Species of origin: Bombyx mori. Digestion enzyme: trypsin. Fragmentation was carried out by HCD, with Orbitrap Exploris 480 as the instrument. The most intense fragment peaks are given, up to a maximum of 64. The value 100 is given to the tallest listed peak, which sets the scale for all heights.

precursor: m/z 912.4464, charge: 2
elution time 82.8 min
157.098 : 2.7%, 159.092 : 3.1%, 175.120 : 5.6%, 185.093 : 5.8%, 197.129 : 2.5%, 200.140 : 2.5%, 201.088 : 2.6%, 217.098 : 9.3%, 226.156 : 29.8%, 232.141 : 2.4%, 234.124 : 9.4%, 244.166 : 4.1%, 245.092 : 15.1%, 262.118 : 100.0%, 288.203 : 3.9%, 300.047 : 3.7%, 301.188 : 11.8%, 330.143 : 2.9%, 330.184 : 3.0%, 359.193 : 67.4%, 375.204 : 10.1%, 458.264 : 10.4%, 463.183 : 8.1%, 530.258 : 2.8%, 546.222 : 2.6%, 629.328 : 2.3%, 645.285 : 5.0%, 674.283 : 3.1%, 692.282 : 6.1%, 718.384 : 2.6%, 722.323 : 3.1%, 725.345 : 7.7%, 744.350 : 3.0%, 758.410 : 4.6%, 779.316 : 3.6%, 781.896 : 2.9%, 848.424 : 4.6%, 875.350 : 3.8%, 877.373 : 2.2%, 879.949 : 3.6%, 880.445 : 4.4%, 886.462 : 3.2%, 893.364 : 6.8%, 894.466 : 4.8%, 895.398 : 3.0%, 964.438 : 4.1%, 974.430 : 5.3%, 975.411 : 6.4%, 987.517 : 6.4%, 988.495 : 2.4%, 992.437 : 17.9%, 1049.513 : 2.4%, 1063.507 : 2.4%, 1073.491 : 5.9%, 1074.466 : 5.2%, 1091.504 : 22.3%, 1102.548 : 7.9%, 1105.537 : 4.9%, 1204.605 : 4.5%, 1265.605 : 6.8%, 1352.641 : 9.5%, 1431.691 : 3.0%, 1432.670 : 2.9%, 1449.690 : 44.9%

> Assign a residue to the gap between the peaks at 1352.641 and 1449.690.
The observed gap, 97.049, agrees with the residue mass of proline (P), 97.053.

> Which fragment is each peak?
y_3 +PKN[+0.9840] 359.193 | y_4 +V 458.264 | y_7 +SNV 758.410 | y_8 +Q 886.462 | y_9 +T 987.517 | y_10 +D 1102.548 | y_11 +Y 1265.605 | y_12 +S 1352.641 | y_13 +P 1449.690 | y_13^2+ 725.345 | y_14^2+ +I 781.896 | b_2 +FN 262.118 | b_3 +I 375.204 | y_13-H2O 1431.691 | y_13-NH3 1432.670 | b_2-NH3 245.092 | a_2 234.124 | int PS-CO 157.098 | int PS 185.093 | int VP 197.129 | int PK 226.156 | int QSN 330.143 | int PSYD 463.183

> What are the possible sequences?
FNIPSYDTQSNVVPKN[+0.9840]
Chance of being right: 98%